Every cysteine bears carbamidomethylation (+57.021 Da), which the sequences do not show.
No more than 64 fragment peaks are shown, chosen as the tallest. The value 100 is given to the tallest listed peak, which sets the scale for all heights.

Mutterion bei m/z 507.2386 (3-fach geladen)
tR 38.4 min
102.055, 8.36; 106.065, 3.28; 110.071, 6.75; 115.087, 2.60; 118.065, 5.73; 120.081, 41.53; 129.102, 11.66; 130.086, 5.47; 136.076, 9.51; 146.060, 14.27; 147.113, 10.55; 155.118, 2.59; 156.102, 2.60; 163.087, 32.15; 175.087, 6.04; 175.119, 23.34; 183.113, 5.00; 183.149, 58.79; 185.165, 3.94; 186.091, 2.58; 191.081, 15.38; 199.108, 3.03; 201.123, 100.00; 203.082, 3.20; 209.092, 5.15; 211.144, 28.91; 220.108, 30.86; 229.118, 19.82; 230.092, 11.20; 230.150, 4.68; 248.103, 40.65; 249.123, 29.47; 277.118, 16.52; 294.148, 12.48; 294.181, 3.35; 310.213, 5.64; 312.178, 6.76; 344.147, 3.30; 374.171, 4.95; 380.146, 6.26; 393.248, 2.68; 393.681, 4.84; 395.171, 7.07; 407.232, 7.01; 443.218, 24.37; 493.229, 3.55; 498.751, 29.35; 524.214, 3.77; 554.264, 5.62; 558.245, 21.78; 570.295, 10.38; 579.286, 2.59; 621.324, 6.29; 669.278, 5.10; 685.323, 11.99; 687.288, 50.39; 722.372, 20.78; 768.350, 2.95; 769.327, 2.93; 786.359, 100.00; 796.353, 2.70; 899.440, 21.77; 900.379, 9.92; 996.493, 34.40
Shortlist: {"GW(+3.99)FEPIVEDMHR": "probable, 90%"}
Formula: C68H98N18O20S | Calculated mass: 1518.6925 Da | Explained intensity: 76% | Bond coverage: 10 of 11 | Taxon: Mus musculus | Observed mass: 1518.694 Da | Order not fixed by the main ion series: G1-W2
Peak assignments: y(1) at 175.119, y(2) at 312.178, y(3) at 443.218, y(4) at 558.245, y(5) at 687.288, y(5)^2 at 344.147, y(6) at 786.359, y(6)^2 at 393.681, y(7) at 899.440, y(8) at 996.493, y(8)^2 at 498.751, b(2) at 248.103, b(3) at 395.171, b(4) at 524.214, y(5)-H2O at 669.278, y(6)-H2O at 768.350, y(6)-NH3 at 769.327, y(9)-H2O^2 at 554.264, b(2)-H2O at 230.092, a(2) at 220.108, int. PI-CO at 183.149, int. VE-CO at 201.123, int. PI at 211.144, int. VE at 229.118, int. FE-CO at 249.123, int. FE at 277.118, int. PIV at 310.213, int. FEP at 374.171, int. PIVEDM at 685.323, immonium E at 102.055, immonium H at 110.071, immonium F at 120.081

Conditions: The sample under study is from Mus musculus. Enzyme: trypsin. Dissociation method: HCD.